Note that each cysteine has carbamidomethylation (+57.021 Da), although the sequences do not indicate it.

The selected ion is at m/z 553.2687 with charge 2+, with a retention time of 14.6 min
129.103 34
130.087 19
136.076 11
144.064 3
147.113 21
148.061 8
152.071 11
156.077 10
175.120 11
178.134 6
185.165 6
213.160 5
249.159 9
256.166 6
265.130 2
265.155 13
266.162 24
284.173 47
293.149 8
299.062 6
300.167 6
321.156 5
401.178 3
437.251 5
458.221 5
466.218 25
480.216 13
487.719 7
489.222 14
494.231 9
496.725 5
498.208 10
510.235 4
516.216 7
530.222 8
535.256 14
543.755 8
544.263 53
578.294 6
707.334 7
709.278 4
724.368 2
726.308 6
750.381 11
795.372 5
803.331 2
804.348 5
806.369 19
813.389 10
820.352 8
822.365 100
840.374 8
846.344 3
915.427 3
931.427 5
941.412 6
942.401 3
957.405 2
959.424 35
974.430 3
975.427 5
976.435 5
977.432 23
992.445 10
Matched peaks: no ion series assigned
Hits: not identified
Observed mass: 1104.523 Da

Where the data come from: The sample originates from Homo sapiens. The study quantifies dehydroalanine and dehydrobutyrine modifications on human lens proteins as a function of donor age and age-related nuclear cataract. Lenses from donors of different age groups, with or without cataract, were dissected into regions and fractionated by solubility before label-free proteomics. Conditions of this sample: material: lens fiber cells; extract: urea-insoluble fraction; lens region: outer nucleus. Digestion enzyme: trypsin. Peptides were fragmented with HCD and the spectra were recorded on Q Exactive.